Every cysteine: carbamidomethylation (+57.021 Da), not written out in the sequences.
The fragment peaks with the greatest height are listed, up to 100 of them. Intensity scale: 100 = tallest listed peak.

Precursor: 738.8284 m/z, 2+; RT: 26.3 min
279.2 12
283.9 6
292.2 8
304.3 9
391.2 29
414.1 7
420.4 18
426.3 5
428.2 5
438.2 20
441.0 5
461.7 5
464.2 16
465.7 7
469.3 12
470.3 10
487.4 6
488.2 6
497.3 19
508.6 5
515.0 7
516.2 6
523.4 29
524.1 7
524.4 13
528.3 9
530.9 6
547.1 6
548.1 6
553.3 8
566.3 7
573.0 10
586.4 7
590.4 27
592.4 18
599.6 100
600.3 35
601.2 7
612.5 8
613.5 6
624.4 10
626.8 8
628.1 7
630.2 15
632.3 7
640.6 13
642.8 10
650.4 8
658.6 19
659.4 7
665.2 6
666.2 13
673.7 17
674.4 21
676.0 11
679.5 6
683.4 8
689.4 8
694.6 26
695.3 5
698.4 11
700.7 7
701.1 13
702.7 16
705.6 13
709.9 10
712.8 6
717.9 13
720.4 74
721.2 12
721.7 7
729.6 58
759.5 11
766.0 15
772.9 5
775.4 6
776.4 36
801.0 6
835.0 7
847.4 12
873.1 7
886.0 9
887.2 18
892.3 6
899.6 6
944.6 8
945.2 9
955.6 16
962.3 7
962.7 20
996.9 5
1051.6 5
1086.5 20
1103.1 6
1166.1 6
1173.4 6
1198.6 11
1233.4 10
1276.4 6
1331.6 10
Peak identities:
- y2, 304.3
- y3, 391.2
- b5-18, 426.3
- a6, 487.4
- b6-18, 497.3
- y5, 590.4
- b7, 630.2
- b8-18, 683.4
- y6, 705.6
- precursor-18^2+, 729.6
- y7, 776.4
- y8, 847.4
- b10, 887.2
- y9, 962.7
- b12, 1086.5
- b13, 1173.4
- y12, 1233.4
Proposed peptide: AATEAADAADAQSER [confident]
Modifications: none; Molecular formula: C57H93N19O27; Calculated mass: 1475.6488 Da; Precursor mass error: -4.5 ppm; Backbone bonds with an ion: 8 of 14; From protein: Uncharacterized protein (AB1Y20_019955, A0AB34JVI3); Organism: Prymnesium parvum; Observed mass: 1475.642 Da

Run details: Organism of origin: Prymnesium parvum. Conditions of this sample: strain: 12B1; material: lyophilized cell pellet; extract: tryptic peptides (urea/SDS lysate). Protease for the digest: trypsin. Fragmentation: CID; instrument: Orbitrap Fusion. MS2 resolution: low (0.5 m/z tolerance).